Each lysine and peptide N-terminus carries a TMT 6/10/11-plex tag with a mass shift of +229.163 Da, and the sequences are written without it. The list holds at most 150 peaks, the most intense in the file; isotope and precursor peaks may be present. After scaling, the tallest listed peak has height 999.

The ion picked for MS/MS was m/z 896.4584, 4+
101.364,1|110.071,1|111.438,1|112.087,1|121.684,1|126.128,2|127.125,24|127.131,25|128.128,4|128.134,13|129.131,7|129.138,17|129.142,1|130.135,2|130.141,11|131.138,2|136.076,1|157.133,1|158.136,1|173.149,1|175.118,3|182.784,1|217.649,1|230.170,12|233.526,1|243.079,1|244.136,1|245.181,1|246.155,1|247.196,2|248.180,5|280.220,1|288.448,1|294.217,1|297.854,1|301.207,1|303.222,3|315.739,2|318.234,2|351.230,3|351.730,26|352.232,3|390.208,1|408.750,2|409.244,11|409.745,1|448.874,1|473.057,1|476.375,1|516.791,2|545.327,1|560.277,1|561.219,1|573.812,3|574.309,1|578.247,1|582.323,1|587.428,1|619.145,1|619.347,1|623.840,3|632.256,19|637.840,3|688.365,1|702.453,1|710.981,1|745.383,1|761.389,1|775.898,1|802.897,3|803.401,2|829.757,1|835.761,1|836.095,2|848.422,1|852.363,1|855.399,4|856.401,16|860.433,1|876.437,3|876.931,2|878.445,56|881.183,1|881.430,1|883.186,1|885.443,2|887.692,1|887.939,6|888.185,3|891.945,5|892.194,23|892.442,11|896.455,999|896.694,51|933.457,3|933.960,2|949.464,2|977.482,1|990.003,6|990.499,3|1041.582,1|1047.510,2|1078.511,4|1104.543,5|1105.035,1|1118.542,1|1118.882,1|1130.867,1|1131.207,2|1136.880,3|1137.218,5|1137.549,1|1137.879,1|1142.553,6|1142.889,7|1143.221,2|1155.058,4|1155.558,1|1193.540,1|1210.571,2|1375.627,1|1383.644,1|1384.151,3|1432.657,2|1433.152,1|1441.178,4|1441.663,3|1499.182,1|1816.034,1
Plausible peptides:
  KN(+0.98)DTNNQTNDLNSNKDETSGSQVTNR [very high, 99%]
Mods: deamidation on N2 | Elemental formula: C135[13C]12H243N42[15N]3O58 | Theoretical neutral mass: 3581.7762 Da | Explained intensity: 85% | Bonds covered: 19 of 25 | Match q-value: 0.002 | From protein: GTP-binding protein, putative (PF3D7_1462300, Q8IKL1) | Taxon: Plasmodium falciparum | Precursor neutral mass: 3581.804 Da | Order not fixed by the main ion series: T4-N5, S13-N14, G20-V23, T24-N25
Ion assignments: 896.455: parent^4 | 351.730: b2^2 | 127.131: tag reporter | 127.125: tag reporter | 892.194: parent-17^4 | 129.138: tag reporter | 128.134: tag reporter | 230.170: tag ion | 409.244: b3^2 | 130.141: tag reporter | 892.442: parent-17^4 isotope | 129.131: tag reporter | 990.003: y16^2 | 891.945: parent-18^4 | 1104.543: y18^2 | 1137.218: b25^3 isotope | 1155.058: y19^2 | 128.128: tag reporter | 1441.178: y24^2 | 1078.511: y10 | 175.118: y1 | 876.437: y14^2 | 802.897: b10^2 | 990.499: y16^2 isotope | 637.840: b7^2 | 573.812: b6^2 | 1136.880: b25^3 | 352.232: b2^2 isotope | 933.457: y15^2 | 949.464: y9 | 836.095: b16^3 isotope | 131.138: tag reporter | 933.960: y15^2 isotope | 126.128: tag reporter | 1047.510: y17^2 | 1432.657: y24-17^2 | 130.135: tag reporter | 803.401: b10^2 isotope | 516.791: b5^2 | 1210.571: y20-17^2 | 1155.558: y19^2 isotope | 745.383: b9^2 | 1137.549: b25^3 2nd isotope | 835.761: b16^3 | 761.389: y7 | 1193.540: y11 | 688.365: b8^2 | 1137.879: b25^3 3rd isotope | 775.898: y12^2 | 1433.152: y24-17^2 isotope | 848.422: y8 | 1383.644: y23^2 | 390.208: y3 | 129.142: tag reporter | 587.428: b1 | 574.309: b6^2 isotope | 409.745: b3^2 isotope | 702.453: b2 | 294.217: b1^2 | 112.087: imm. R-17

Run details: Taxonomy: Plasmodium falciparum. Sample conditions: material: schizont-infected erythrocytes; genotype: PfAIP-2xFKBP-GFP with mCherry-FRB-BirA* ligase; extract: streptavidin enrichment of biotinylated proteins; method: TMT labelling, nanoLC-MS/MS Q Exactive Plus, positive DDA; mixed samples: rapalog-treated and untreated. The sample was digested using trypsin.